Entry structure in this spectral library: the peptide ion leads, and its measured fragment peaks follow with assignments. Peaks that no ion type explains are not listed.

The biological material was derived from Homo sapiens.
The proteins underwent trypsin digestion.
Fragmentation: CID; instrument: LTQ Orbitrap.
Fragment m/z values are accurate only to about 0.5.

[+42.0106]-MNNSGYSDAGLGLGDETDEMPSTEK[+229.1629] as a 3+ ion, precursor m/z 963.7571
1323.62 / 12 "b13 isotope"; 1322.67 / 17 "b13"; 1201.36 / 13 "y21(2+)";
1165.34 / 6 "y8"; 1153.45 / 10 "b11 isotope"; 1152.45 / 25 "b11";
1090.88 / 16 "y19(2+)"; 1082.22 / 9 "y19-18(2+)"; 1047.71 / 11 "y18(2+)";
1041.61 / 15 "b20-18(2+)"; 985.39 / 9 "b19(2+)"; 954.84 / 22 "y16(2+)";
926.02 / 12 "y15(2+)"; 921.37 / 11 "y6"; 869.90 / 32 "y14(2+)";
790.41 / 100 "y5"; 784.58 / 24 "y12(2+)"; 709.32 / 9 "b6";
693.39 / 7 "y4"; 606.36 / 7 "y3"; 546.07 / 7 "b5";
528.28 / 7 "b5-18"; 505.36 / 10 "y2"; 461.50 / 10 "y6(2+)";
395.83 / 19 "y5(2+)"; 376.11 / 10 "y1"
Match confidence: secure